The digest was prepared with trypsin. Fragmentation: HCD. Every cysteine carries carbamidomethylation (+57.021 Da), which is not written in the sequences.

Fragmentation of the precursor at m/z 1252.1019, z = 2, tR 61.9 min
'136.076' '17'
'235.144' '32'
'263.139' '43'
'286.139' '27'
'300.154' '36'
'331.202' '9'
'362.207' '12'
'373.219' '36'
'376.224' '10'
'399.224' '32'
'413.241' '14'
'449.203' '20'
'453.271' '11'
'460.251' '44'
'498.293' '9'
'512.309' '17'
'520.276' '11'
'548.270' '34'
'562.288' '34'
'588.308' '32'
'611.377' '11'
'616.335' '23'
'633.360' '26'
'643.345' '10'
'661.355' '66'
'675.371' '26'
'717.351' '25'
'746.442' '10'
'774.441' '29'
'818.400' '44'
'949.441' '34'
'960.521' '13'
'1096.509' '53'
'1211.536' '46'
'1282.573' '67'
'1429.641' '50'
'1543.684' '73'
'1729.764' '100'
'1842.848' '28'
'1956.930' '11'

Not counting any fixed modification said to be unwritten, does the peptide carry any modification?
No modification to report.

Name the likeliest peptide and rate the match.
YVVGELIWNFADFMTEQSPTR (secure)

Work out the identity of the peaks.
136.076 = imm(Y) | 235.144 = a2 | 263.139 = b2 | 286.139 = internal VGE | 300.154 = internal GEL | 362.207 = b3 | 373.219 = y3 | 399.224 = internal VGEL | 413.241 = internal GELI | 460.251 = y4 | 520.276 = a5 | 548.270 = b5 | 588.308 = y5 | 633.360 = a6 | 643.345 = b6-H2O | 661.355 = b6 | 717.351 = y6 | 746.442 = a7 | 774.441 = b7 | 818.400 = y7 | 949.441 = y8 | 960.521 = b8 | 1096.509 = y9 | 1211.536 = y10 | 1282.573 = y11 | 1429.641 = y12 | 1543.684 = y13 | 1729.764 = y14 | 1842.848 = y15